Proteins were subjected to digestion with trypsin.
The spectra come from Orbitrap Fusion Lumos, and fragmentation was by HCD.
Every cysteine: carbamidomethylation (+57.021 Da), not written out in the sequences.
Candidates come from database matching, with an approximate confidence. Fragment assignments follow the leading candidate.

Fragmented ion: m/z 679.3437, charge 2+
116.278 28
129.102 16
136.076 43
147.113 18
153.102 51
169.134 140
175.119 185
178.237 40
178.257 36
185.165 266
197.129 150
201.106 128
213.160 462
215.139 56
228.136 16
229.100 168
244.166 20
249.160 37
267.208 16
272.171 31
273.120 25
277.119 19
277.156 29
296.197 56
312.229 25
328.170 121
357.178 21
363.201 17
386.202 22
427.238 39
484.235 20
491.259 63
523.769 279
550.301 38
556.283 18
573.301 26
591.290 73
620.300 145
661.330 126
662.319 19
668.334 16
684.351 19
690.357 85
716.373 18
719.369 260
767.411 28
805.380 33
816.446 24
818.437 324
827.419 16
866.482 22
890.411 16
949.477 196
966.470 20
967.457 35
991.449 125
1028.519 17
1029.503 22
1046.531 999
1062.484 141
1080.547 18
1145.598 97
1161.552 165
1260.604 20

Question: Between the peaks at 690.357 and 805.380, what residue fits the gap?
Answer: gap=115.023; residue=aspartate (D); residue mass=115.027

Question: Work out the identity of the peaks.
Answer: y1 at 175.119, y5 at 591.290, y6 at 690.357, y7 at 805.380, y9 at 991.449, y10 at 1062.484, y11 at 1161.552, b2 at 197.129, b3 at 296.197, y2-NH3 at 273.120, a2 at 169.134, int VAG at 228.136, int VAGE at 357.178

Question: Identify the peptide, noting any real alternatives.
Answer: PVVAGEDVPGFDR
Confidence in the match: confident, 99%

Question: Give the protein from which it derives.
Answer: Molybdopterin molybdenumtransferase (Moth_2137, Q2RGL0), residues 43 to 55 (other genes whose proteins hold it: 1).